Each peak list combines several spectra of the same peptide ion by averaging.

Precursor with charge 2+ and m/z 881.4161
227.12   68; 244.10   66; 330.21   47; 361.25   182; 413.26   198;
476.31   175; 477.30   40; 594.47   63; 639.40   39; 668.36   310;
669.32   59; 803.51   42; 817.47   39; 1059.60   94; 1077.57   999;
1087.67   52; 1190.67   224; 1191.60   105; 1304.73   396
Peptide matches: {"QDDVNIVGTQTDDVSR": "90%"}
Mods: none | Molecular formula: C70H116N22O31 | Calculated monoisotopic mass: 1760.8177 Da | Share of listed intensity explained: 88% | Order taken from the database: D3-V4, V7-D12, V14-R16
Peak labels: {"227.12": "b2-NH3", "244.10": "b2", "361.25": "y3", "476.31": "y4", "477.30": "y4+i", "668.36": "b6-NH3", "669.32": "b6-NH3+i", "803.51": "y7-NH3", "817.47": "y15^2", "1059.60": "y10-H2O", "1077.57": "y10", "1190.67": "y11", "1191.60": "y11+i", "1304.73": "y12"}

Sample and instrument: Sampled organism(s): Zea mays. Tandem mass spectra were obtained by HCD. Fragments were measured at unit resolution, so match them within 0.5 m/z.